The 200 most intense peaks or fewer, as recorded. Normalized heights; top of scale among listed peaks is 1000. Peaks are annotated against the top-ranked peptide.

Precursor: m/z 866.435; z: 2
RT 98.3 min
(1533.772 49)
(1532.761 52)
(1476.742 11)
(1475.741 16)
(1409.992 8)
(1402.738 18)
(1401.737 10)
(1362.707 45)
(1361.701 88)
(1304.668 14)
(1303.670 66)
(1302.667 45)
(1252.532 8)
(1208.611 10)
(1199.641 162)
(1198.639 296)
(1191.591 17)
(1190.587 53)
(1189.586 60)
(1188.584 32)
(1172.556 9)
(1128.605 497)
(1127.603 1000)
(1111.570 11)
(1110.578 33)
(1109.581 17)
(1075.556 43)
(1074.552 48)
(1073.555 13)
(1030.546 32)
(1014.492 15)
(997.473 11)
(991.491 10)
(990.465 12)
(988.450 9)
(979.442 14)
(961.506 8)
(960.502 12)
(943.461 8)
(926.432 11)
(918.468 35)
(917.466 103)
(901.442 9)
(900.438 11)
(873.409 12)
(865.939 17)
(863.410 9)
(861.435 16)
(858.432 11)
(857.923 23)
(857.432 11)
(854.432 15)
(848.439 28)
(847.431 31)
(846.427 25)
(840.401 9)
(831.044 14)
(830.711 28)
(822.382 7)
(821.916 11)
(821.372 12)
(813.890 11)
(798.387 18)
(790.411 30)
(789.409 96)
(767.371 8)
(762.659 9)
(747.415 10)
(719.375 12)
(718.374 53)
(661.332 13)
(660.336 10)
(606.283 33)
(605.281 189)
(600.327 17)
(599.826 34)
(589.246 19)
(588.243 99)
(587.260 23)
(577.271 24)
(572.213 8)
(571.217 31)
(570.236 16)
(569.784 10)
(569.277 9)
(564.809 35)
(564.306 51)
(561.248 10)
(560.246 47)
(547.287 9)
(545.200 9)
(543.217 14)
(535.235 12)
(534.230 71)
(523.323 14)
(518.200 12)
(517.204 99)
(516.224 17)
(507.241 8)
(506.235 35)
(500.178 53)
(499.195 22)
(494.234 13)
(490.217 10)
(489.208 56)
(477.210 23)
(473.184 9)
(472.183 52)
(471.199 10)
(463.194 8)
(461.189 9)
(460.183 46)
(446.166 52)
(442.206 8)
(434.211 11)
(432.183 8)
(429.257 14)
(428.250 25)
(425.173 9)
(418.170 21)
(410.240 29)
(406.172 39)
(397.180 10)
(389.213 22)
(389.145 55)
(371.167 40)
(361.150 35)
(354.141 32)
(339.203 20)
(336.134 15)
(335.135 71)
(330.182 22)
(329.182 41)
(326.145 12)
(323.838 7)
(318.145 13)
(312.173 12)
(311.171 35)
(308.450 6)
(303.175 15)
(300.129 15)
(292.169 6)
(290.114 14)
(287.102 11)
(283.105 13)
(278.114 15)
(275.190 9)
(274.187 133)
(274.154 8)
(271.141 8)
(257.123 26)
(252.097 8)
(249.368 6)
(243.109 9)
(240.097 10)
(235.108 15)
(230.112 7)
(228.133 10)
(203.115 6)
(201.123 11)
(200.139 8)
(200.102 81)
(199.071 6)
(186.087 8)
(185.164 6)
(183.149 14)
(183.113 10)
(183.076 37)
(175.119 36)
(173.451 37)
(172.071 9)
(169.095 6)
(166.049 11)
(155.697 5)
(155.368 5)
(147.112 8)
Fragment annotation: {"175.119": "y1", "274.187": "y2", "389.213": "y3", "605.281": "y5", "718.374": "y6", "789.409": "y7", "917.466": "y8", "1030.546": "y9", "564.306": "y10 2+", "1198.639": "y11", "599.826": "y11 2+", "1361.701": "y12", "1475.741": "y13", "1532.761": "y14", "200.102": "b2", "257.123": "b3", "371.167": "b4", "534.230": "b5", "943.461": "b9", "1014.492": "b10", "900.438": "y8-NH3", "1110.578": "y10-NH3", "821.916": "y15-H2O 2+", "183.076": "b2-NH3", "240.097": "b3-NH3", "354.141": "b4-NH3", "516.224": "b5-H2O", "517.204": "b5-NH3", "587.260": "b6-H2O", "588.243": "b6-NH3", "798.387": "b8-NH3", "926.432": "b9-NH3", "997.473": "b10-NH3", "1109.581": "b11-H2O", "506.235": "a5", "857.432": "precursor-H2O 2+", "857.923": "precursor-NH3 2+", "169.095": "internal AP", "172.071": "internal GN", "186.087": "internal QG", "235.108": "internal YA", "278.114": "internal NY", "300.129": "internal QGN", "335.135": "internal GNY", "339.203": "internal PIQ", "406.172": "internal GNYA", "410.240": "internal APIQ", "463.194": "internal QGNY", "523.323": "internal PIQAI", "275.190": "y2 M+1", "507.241": "a5 M+1", "535.235": "b5 M+1", "564.809": "y10 2+ M+1", "589.246": "b6-NH3 M+1", "600.327": "y11 2+ M+1", "606.283": "y5 M+1", "719.375": "y6 M+1", "790.411": "y7 M+1", "858.432": "precursor-NH3 2+ M+1", "901.442": "y8-NH3 M+1", "918.468": "y8 M+1", "1199.641": "y11 M+1", "1362.707": "y12 M+1", "1476.742": "y13 M+1", "1533.772": "y14 M+1"}
Assignment: AQGNYAPIQAISEDVR
Confidence: 99%
Mods: none
Molecular formula: C74H118N22O26
Cleavages seen: 13 of 15
Organism: Enterocloster hominis
Probably mixed in: VTQVLDGGLSVEVEGAR (2+, m/z 864.96): b2 201.123, y3 303.175, b3 329.182, b4 428.250, y8 846.427, y11 1073.555, y12 1188.584

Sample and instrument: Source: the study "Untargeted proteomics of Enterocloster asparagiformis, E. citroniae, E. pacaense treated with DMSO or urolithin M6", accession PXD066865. The sample: material: cell lysate; treatment: vehicle (DMSO); time: 4 h. The peptides come from proteins digested with trypsin. Spectra from Orbitrap Fusion.